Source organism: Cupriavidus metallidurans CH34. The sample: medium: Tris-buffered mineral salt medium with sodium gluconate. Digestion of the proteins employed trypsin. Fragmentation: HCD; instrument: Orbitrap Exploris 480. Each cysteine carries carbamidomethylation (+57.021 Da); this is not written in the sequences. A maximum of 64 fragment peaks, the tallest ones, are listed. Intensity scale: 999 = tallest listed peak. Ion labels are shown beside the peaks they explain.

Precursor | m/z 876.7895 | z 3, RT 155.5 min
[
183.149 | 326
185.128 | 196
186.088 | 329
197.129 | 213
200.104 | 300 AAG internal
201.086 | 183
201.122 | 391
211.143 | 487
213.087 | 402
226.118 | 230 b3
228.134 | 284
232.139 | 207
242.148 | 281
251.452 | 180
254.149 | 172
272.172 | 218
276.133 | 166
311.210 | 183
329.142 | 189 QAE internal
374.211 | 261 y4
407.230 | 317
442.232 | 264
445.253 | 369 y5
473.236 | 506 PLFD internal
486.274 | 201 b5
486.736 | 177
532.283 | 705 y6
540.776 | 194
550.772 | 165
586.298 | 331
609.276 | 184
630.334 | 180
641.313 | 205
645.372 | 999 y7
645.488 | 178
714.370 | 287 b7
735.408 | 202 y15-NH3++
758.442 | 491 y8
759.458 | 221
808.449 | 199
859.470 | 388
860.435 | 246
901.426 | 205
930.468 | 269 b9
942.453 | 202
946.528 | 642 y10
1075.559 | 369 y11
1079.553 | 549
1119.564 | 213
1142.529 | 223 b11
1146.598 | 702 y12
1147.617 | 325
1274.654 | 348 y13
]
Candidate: GAPLFDIESPDLVQAESTLISAAGAR [99%]
Mods: none
Chemical formula: C115H186N30O40
Backbone bonds with an ion: 14 of 25
Source protein: Membrane fusion protein heavy metal cation tricomponent efflux ZniB(CzcB-like)(RND-HME-MFP) (zniB, Q1LCE7)
Location: 121-146
Species: Cupriavidus metallidurans
Precursor neutral mass: 2627.347 Da
Stretches of unproven order: G1-P3, L4-F5, D6-I7, E8-S9, P10-D11, L12-V13, S17-T18, A23-R26